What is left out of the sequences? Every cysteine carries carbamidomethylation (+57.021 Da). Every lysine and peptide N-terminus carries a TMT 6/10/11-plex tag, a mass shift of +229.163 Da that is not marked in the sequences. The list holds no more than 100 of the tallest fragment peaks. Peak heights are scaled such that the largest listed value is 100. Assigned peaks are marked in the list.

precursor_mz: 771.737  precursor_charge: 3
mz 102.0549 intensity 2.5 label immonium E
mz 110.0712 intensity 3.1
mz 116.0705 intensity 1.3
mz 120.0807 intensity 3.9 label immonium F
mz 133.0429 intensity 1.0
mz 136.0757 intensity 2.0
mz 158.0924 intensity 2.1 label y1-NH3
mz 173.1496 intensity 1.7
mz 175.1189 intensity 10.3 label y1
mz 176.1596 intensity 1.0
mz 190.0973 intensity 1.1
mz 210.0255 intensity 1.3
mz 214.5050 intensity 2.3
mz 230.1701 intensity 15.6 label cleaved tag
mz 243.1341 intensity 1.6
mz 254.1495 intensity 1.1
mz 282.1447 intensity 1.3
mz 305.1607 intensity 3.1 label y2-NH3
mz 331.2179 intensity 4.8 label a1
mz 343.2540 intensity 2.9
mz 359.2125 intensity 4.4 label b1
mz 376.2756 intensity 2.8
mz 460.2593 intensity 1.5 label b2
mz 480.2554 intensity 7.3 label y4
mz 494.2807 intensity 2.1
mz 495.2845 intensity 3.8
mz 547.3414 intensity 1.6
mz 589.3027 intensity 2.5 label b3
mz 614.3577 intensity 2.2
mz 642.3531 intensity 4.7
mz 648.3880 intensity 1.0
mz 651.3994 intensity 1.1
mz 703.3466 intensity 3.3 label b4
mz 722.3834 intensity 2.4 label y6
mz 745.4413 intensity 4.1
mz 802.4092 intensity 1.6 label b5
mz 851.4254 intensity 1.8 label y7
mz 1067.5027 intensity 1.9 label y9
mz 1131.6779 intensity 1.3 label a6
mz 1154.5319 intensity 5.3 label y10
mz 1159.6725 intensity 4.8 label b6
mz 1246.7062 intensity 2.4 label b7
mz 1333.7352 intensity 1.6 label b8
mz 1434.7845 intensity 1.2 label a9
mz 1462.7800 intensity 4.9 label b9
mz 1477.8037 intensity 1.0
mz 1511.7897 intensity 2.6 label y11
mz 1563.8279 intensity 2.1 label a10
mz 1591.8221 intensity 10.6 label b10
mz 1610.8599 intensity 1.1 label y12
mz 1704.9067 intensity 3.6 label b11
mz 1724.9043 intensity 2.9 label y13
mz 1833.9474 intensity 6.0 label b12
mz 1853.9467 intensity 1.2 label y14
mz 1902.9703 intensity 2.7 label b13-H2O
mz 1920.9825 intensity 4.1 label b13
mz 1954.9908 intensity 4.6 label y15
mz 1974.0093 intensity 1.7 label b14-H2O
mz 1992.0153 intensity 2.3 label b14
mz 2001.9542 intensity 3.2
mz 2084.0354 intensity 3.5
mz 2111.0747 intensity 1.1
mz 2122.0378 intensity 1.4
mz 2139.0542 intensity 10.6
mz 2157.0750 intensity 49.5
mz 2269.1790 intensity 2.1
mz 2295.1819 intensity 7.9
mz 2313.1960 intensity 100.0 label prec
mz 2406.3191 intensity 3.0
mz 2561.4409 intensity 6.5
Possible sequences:
1. ETENVKSSEEIESAFR	99%
Modifications: only the fixed ones | Theoretical neutral mass: 2312.1902 Da | Explained intensity: 64% | Backbone bonds with an ion: 15 of 15 | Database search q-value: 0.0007 | Organism: Homo sapiens | Neutral mass: 2312.189 Da | Order not fixed by the main ion series: none

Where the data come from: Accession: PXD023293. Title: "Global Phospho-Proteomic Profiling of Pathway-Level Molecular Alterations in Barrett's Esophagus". The sample analysed here came from Homo sapiens. Experimental condition: material: esophageal biopsy; multiplexed: Barrett's esophagus, paired adjacent normal and non-Barrett's control biopsies. Cleavage enzyme: trypsin. The instrument was Q Exactive HF-X. Multiply charged fragments may be listed at their singly charged m/z, since the data were charge-deconvoluted.